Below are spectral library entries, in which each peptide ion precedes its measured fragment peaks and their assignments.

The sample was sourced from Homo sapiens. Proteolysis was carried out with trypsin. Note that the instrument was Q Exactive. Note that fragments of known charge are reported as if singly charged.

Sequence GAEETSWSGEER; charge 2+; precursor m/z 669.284
-----
{101.071, 640} <a2>
{102.055, 490} <Imm-E>
{105.066, 132}
{110.072, 107}
{112.087, 90} <Imm-R-NH3>
{129.066, 906} <b2>
{129.102, 736}
{130.050, 110}
{130.086, 121}
{136.076, 161}
{147.113, 255}
{157.098, 84}
{158.093, 164} <y1-NH3>
{159.092, 153} <Imm-W>
{171.077, 102}
{172.072, 82}
{175.120, 730} <y1>
{183.150, 464}
{185.092, 160}
{197.129, 109}
{200.103, 82}
{201.087, 166} <int AE>
{211.145, 380}
{212.104, 86}
{213.087, 181} <int ET-H2O>
{215.139, 283}
{216.099, 178}
{230.114, 101} <a3>
{231.098, 152} <int ET>
{241.082, 320} <int EE-H2O>
{248.161, 160}
{255.146, 416}
{258.109, 281} <b3>
{259.092, 418} <int EE>
{272.172, 223}
{285.156, 414}
{304.162, 493} <y2>
{308.197, 292}
{324.118, 108}
{324.191, 140}
{342.129, 198}
{393.286, 135}
{395.229, 93}
{421.282, 190}
{427.259, 81}
{428.290, 98}
{458.297, 459}
{490.226, 425} <y4>
{511.670, 84}
{537.338, 85}
{555.352, 761}
{570.328, 121}
{577.258, 999} <y5>
{614.328, 121}
{650.423, 121}
{651.304, 95}
{763.337, 759} <y6>
{803.430, 155}
{850.369, 910} <y7>
{865.358, 95}
{951.416, 734} <y8>
{1062.453, 102} <y9-H2O>
{1080.458, 271} <y9>
{1335.677, 619}
-----
P(correct): 0.99

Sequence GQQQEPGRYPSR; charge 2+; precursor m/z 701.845
-----
{101.071, 24} <Imm-Q>
{110.072, 24}
{112.087, 13} <Imm-R-NH3>
{129.066, 14}
{129.102, 29}
{130.086, 12}
{136.076, 14} <Imm-Y>
{169.061, 26} <b2-NH3>
{175.119, 108} <y1>
{186.088, 41} <b2>
{239.115, 10}
{240.098, 32}
{257.126, 18}
{297.120, 28} <b3-NH3>
{314.147, 22} <b3>
{359.205, 45} <y3>
{368.158, 16}
{408.215, 16} <y7-NH3^2>
{454.239, 13}
{458.273, 51}
{476.708, 10}
{497.128, 14}
{498.416, 19}
{510.786, 14}
{522.269, 31} <y4>
{524.945, 16}
{527.673, 24}
{568.336, 30}
{576.241, 29}
{582.234, 26}
{586.342, 27}
{591.936, 28}
{592.389, 27}
{594.790, 32}
{613.496, 39}
{625.555, 29}
{629.575, 26}
{630.766, 30}
{633.592, 31}
{638.308, 31}
{665.294, 43}
{677.136, 22}
{684.331, 20}
{694.975, 17}
{772.412, 16}
{773.395, 18}
{815.416, 132} <y7-NH3>
{832.437, 28}
{832.443, 145} <y7>
{907.470, 56}
{913.479, 13}
{944.454, 16} <y8-NH3>
{1072.519, 13} <y9-NH3>
{1183.547, 12}
{1200.567, 11}
{1217.250, 28}
{1384.656, 82}
{1402.682, 999} <parent>
-----
P(correct): 0.99

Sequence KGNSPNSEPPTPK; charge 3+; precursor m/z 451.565
-----
{101.072, 86}
{102.055, 386} <Imm-E>
{110.072, 298}
{112.051, 143}
{112.087, 84}
{115.087, 76}
{129.066, 119}
{129.103, 734} <y1-H2O>
{130.050, 61}
{130.086, 216} <y1-NH3>
{136.062, 119}
{136.076, 150}
{141.102, 53}
{145.061, 53}
{147.113, 270} <y1>
{158.092, 70}
{169.061, 87}
{171.114, 67}
{175.119, 560}
{185.092, 59}
{186.087, 53}
{199.072, 101}
{199.108, 63}
{201.123, 52}
{212.104, 120}
{217.082, 53}
{220.119, 66}
{226.155, 68} <y2-H2O>
{228.632, 52}
{244.166, 299} <y2>
{272.171, 50} <a3>
{274.188, 95}
{296.160, 169} <int PPT>
{300.166, 59} <b3>
{354.710, 52}
{369.188, 135} <b4-H2O>
{370.170, 70} <b4-NH3>
{386.708, 54}
{387.199, 208} <b4>
{387.270, 140}
{411.225, 56}
{424.258, 93} <y4-H2O>
{442.264, 52} <y4>
{500.257, 55}
{521.755, 53}
{524.332, 255}
{539.319, 999} <y5>
{556.761, 62}
{598.296, 110} <b6>
{599.316, 54}
{625.379, 172}
{641.318, 62}
{667.311, 89} <b7-H2O>
{667.324, 110}
{685.323, 102} <b7>
{765.437, 143}
{818.463, 74}
{829.438, 67}
{830.409, 65}
{836.474, 254}
{1170.598, 193}
{1172.576, 74}
{1332.648, 62}
{1349.674, 308}
-----
P(correct): 0.99

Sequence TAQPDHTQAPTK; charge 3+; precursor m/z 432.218
-----
{100.076, 23}
{101.071, 581} <Imm-Q>
{110.072, 181} <Imm-H>
{127.087, 40}
{129.066, 26}
{129.103, 369} <y1-H2O>
{130.086, 233} <y1-NH3>
{136.076, 184}
{145.097, 999} <a2>
{147.113, 269} <y1>
{155.081, 34} <b2-H2O>
{166.050, 29}
{171.113, 31} <int PT-CO>
{173.093, 312} <b2>
{175.120, 75}
{181.097, 35} <int PT-H2O>
{183.077, 85}
{195.077, 29}
{199.108, 57} <int PT>
{200.103, 84} <int AQ>
{208.108, 35}
{208.954, 88}
{210.951, 131}
{213.087, 30} <int PD>
{223.108, 176}
{225.098, 28} <int DH-CO>
{230.150, 36} <y2-H2O>
{238.118, 54}
{239.114, 29} <int HT>
{240.134, 26}
{248.161, 80} <y2>
{253.093, 31} <int DH>
{320.919, 26}
{323.133, 53}
{327.203, 38} <y3-H2O>
{345.214, 281} <y3>
{350.146, 24} <int PDH>
{362.850, 36}
{400.198, 24}
{416.252, 95} <y4>
{438.212, 35} <int HTQA>
{461.180, 37}
{466.231, 29}
{480.235, 25}
{543.769, 25}
{579.251, 28} <int PDHTQ>
{632.280, 30} <b6-H2O>
{645.359, 160} <y6>
{650.289, 33} <b6>
{672.274, 33}
{690.291, 66}
{711.364, 58}
{760.332, 36}
{761.322, 120}
{764.404, 133} <y7-H2O>
{782.414, 258} <y7>
{879.451, 301}
{897.436, 87} <y8>
{948.475, 271}
{976.479, 255} <y9-H2O>
{994.497, 252} <y9>
{1087.513, 65}
{1105.536, 425} <y10-NH3>
{1111.536, 63}
-----
P(correct): 0.99

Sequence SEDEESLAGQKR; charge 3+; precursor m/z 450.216
-----
{101.072, 170} <Imm-Q>
{102.055, 308} <Imm-E>
{110.072, 208}
{112.087, 70} <Imm-R-NH3>
{116.070, 62}
{120.081, 95}
{126.055, 433}
{128.107, 75}
{129.103, 668}
{130.050, 56}
{130.086, 113}
{136.076, 78}
{141.066, 64}
{144.066, 98}
{145.097, 269}
{147.113, 170}
{153.066, 58}
{154.050, 446}
{155.082, 81}
{157.097, 93}
{158.092, 98} <y1-NH3>
{171.077, 377}
{172.061, 61}
{173.093, 191}
{173.129, 243} <int SL-CO>
{175.119, 722} <y1>
{180.102, 93}
{181.061, 162}
{185.092, 108}
{185.165, 114}
{186.088, 59} <int GQ>
{189.087, 991} <a2>
{199.071, 211} <b2-H2O>
{201.087, 59}
{201.124, 102} <int SL>
{217.082, 774} <b2>
{227.066, 67} <int ED-H2O>
{231.098, 68}
{241.082, 74}
{245.077, 413} <int ED>
{279.654, 137}
{303.213, 63} <y2>
{328.115, 80}
{356.109, 73} <int EDE-H2O>
{374.120, 93} <int EDE>
{423.191, 82}
{443.140, 128} <b4-H2O>
{461.153, 84} <b4>
{488.295, 540} <y4>
{558.300, 122}
{559.331, 999} <y5>
{559.335, 122}
{672.416, 339} <y6>
{688.375, 72}
{708.313, 88}
{742.391, 99}
{759.447, 652} <y7>
{870.478, 201} <y8-H2O>
{888.490, 249} <y8>
{999.520, 132} <y9-H2O>
{1016.532, 241}
{1132.560, 172} <y10>
{1145.572, 179}
{1246.619, 225}
-----
P(correct): 0.99

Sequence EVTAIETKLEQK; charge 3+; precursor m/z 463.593
-----
{101.072, 73} <Imm-Q>
{102.055, 98} <a1>
{120.081, 90}
{126.055, 53}
{129.103, 669} <y1-H2O>
{130.087, 307} <y1-NH3>
{136.076, 98}
{143.118, 57}
{145.097, 114}
{147.113, 382} <y1>
{157.134, 103}
{171.113, 47}
{173.093, 87}
{173.129, 91}
{175.120, 82}
{183.113, 242}
{195.113, 41}
{199.108, 47}
{199.181, 89}
{201.124, 144} <a2>
{215.139, 54}
{216.134, 89}
{223.108, 60}
{226.119, 139}
{234.145, 206}
{240.135, 40}
{243.135, 46}
{257.161, 43} <y2-H2O>
{258.146, 81} <y2-NH3>
{275.172, 43} <y2>
{294.181, 44}
{312.156, 53} <b3-H2O>
{323.171, 46}
{347.229, 83}
{355.162, 73}
{476.273, 54}
{484.205, 100}
{484.325, 60}
{512.279, 59}
{517.296, 88} <y4>
{581.257, 155}
{586.304, 55}
{597.288, 60}
{605.315, 110}
{666.345, 81}
{674.382, 44}
{694.342, 102}
{701.336, 41}
{716.347, 65}
{733.374, 92}
{746.443, 107} <y6>
{812.415, 40}
{813.401, 67}
{830.426, 999}
{857.474, 123} <y7-H2O>
{875.484, 86} <y7>
{876.456, 41}
{893.427, 47}
{903.425, 123}
{927.479, 604}
{988.570, 124} <y8>
{1059.608, 53} <y9>
{1102.562, 42}
{1132.557, 48}
-----
P(correct): 0.99